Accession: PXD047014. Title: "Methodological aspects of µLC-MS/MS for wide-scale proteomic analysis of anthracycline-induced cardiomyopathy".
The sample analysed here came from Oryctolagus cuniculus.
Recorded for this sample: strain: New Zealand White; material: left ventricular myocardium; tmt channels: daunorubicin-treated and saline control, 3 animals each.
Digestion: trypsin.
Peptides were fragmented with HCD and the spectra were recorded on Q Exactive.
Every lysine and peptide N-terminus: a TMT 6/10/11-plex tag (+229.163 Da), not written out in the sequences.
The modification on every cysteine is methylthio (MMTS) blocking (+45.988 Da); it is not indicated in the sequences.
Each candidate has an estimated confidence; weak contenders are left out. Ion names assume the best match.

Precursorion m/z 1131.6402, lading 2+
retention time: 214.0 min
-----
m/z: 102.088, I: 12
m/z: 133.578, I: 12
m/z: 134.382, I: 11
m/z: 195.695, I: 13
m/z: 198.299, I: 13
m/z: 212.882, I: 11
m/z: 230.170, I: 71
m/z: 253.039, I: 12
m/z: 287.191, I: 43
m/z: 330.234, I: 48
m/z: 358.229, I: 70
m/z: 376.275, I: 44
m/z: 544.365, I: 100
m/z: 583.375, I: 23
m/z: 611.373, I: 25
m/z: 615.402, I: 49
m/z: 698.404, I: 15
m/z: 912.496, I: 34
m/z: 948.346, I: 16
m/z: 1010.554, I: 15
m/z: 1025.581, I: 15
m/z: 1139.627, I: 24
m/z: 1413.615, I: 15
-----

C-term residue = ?
The residue is lysine (K).

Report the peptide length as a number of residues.
It contains 18 residues.

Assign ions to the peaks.
376.275	y1+ +K
544.365	y3+ +PA
615.402	y4+ +A
1010.554	y7+ +TYM
287.191	b1+ +G
358.229	b2+ +A
611.373	b5+ +PGV
698.404	b6+ +S
912.496	b8+ +VD
1025.581	b9+ +L
1139.627	b10+ +N
330.234	a2+
583.375	a5+
230.170	whole tag

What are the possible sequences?
- GAPGVSVDLNITYMAPAK, very strong

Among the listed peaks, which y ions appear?
y1, y3, y4 and y7.

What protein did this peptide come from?
Acyl-coenzyme A thioesterase 13 (G1T641), residues 333 to 350.